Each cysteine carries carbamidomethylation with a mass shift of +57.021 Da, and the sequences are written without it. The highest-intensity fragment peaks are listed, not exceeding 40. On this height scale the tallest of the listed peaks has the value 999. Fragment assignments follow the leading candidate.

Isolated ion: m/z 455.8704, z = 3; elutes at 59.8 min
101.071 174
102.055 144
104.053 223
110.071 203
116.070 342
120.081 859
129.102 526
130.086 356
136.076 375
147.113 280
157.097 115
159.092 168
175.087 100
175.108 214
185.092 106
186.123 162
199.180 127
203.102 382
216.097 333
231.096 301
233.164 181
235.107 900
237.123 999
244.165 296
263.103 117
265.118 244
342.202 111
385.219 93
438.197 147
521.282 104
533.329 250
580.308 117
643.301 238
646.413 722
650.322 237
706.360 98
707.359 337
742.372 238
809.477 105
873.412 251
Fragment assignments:
mz,ion
102.055,imm(E)
104.053,imm(M)
110.071,imm(H)
116.070,y2-NH3 2+
120.081,imm(F)
129.102,y1-H2O
130.086,y1-NH3
147.113,y1
235.107,a2
263.103,b2
385.219,y3
643.301,y5
742.372,y6
873.412,y7
Best match: DFTEMVEEHTK, very strong
Formula: C58H88N14O22S | Mass error: -1.8 ppm | Cleavages seen: 6 of 10 | Neutral mass: 1364.589 Da | Order not shown by the fragments: D1-F2, T3-E4, H9-T10

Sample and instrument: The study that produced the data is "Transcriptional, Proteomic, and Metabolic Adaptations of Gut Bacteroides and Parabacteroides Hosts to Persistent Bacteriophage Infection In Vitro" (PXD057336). Peptides were produced with trypsin as the protease. Mass spectrometer: Orbitrap Exploris 480. Fragmentation method: HCD.